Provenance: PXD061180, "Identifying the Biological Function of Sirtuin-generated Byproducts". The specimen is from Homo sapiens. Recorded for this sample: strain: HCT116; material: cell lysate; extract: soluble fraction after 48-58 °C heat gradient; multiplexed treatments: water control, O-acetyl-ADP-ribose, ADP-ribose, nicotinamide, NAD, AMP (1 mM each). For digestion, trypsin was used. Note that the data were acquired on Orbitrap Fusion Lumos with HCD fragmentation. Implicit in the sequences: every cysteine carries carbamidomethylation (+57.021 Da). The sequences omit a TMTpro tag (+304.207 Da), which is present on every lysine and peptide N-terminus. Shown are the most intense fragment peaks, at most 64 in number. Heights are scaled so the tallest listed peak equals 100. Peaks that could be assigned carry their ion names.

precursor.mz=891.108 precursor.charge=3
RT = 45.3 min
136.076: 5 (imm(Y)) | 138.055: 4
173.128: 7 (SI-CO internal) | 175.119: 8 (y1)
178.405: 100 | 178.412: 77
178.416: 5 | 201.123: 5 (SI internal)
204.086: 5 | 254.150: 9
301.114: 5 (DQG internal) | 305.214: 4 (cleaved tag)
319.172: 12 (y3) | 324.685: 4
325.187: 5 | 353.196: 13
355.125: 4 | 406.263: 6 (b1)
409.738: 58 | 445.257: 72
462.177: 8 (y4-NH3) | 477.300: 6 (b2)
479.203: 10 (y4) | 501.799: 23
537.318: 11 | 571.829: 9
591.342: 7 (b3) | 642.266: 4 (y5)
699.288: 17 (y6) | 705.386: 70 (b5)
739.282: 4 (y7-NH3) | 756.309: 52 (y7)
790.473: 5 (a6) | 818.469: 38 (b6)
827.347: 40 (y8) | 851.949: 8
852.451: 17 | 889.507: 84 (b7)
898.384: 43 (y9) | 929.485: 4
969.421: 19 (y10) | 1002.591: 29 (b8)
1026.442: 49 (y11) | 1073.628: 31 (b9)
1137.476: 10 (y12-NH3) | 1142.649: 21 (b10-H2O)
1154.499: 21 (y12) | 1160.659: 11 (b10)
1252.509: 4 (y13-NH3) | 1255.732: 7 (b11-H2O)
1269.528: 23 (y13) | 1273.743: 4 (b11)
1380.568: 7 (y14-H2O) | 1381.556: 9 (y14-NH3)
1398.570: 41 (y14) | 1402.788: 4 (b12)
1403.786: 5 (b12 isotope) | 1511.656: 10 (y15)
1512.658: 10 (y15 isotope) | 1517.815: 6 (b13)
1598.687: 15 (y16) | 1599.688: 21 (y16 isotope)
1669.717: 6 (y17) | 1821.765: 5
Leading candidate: TANGGLALASIEDQGAAAGGYCGSR
Assignment confidence: very strong, 99%
Mods: only the fixed ones
Elemental formula: C104[13C]7H180N32[15N]2O40S
Cleavages seen: 22 of 24
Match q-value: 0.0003
Protein: Neutral amino acid transporter B(0) (SLC1A5, Q15758)
Protein positions: 18-42
Residues whose order the peaks leave open: G23-S24